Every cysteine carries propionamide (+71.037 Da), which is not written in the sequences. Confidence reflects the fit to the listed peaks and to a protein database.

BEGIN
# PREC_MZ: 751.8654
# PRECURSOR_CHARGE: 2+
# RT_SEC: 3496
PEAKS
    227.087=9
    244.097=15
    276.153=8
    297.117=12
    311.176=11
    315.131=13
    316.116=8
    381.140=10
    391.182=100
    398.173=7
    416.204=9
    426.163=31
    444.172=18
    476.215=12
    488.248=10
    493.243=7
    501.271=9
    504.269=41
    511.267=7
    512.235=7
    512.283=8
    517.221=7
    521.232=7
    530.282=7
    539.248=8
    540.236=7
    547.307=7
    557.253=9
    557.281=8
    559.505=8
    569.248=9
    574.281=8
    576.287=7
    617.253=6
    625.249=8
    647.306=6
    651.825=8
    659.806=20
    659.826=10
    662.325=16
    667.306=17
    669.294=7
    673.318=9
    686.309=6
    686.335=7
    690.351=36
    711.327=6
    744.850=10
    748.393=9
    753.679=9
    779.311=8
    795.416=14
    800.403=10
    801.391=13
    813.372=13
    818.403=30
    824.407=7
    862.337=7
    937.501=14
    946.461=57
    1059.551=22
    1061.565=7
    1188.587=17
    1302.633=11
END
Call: EANELQQWIN(+0.98)EK - 98%
Modifications: deamidation on N10
Chemical formula: C65H99N17O24
Precursor mass error: +7.6 ppm
Cleavages seen: 9 of 11
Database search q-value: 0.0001
From protein: Spectrin alpha chain, non-erythrocytic 1 (SPTAN1, Q13813)
Species: Homo sapiens
Order not fixed by the main ion series: E1-A2, E11-K12
Annotated peaks:
276.153 → y2
391.182 → y3
504.269 → y4
690.351 → y5
818.403 → y6
946.461 → y7
1059.551 → y8
530.282 → y8++
1188.587 → y9
1302.633 → y10
651.825 → y10++
315.131 → b3
444.172 → b4
557.253 → b5
813.372 → b7
673.318 → y5-NH3
800.403 → y6-H2O
801.391 → y6-NH3
297.117 → b3-H2O
426.163 → b4-H2O
539.248 → b5-H2O
540.236 → b5-NH3
667.306 → b6-H2O

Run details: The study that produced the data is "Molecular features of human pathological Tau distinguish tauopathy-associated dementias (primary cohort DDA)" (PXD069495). The biological material was derived from Homo sapiens. Conditions of this sample: material: cerebral cortex; clinical group: chronic traumatic encephalopathy; extract: sarkosyl-insoluble fraction. For digestion, trypsin was used. The mass spectrometer was timsTOF Pro.